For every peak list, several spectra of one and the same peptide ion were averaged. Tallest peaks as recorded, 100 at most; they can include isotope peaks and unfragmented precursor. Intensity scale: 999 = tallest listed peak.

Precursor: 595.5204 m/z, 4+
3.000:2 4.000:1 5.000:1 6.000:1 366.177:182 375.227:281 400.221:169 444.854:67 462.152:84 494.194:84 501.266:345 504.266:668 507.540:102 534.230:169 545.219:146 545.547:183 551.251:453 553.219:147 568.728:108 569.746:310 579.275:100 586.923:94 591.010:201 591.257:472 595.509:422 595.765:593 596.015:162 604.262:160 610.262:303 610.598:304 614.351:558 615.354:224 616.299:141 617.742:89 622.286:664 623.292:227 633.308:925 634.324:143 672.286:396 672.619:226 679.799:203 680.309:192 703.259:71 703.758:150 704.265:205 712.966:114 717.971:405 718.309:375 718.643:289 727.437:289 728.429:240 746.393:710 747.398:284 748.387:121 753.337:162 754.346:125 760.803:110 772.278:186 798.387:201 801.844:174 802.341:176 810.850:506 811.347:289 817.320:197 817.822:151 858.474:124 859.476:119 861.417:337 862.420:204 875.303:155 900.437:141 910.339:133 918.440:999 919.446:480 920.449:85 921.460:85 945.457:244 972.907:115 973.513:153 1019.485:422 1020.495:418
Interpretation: NLHADAHDFDSHTGDLEEISR [99%]
Mods: none
Elemental formula: C99H147N31O38
Calculated monoisotopic mass: 2378.0523 Da
Bond coverage: 15 of 20
Protein: Photosystem I P700 chlorophyll a apoprotein A1 (psaA, P04966)
Protein positions: 49-69
Taxon: Zea mays
Order not fixed by the main ion series: N1-L2, A4-D5, S11-H12, I19-R21
Marked peaks: 375.23: y3; 504.27: y4; 534.23: b5-17; 545.22: b15^3; 545.55: b15^3+i; 551.25: b5; 568.73: b10^2; 591.01: precursor-18^4; 591.26: precursor-17^4; 595.51: precursor^4; 595.77: precursor^4+i; 596.02: precursor^4+2i; 610.26: y16^3; 610.60: y16^3+i; 622.29: b6; 623.29: b6+i; 633.31: y5; 672.29: y18^3; 672.62: y18^3+i; 679.80: y12^2; 680.31: y12^2+i; 717.97: y19^3; 718.31: y19^3+i; 718.64: y19^3+2i; 746.39: y6; 747.40: y6+i; 753.34: y13^2; 801.84: y14-18^2; 802.34: y14-18^2+i; 810.85: y14^2; 811.35: y14^2+i; 817.32: b15^2; 817.82: b15^2+i; 861.42: y7; 862.42: y7+i; 900.44: y8-18; 918.44: y8; 919.45: y8+i; 920.45: y8+2i; 921.46: y8+3i; 1019.49: y9; 1020.50: y9+i

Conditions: Organism(s): Zea mays. Spectra were acquired by CID fragmentation.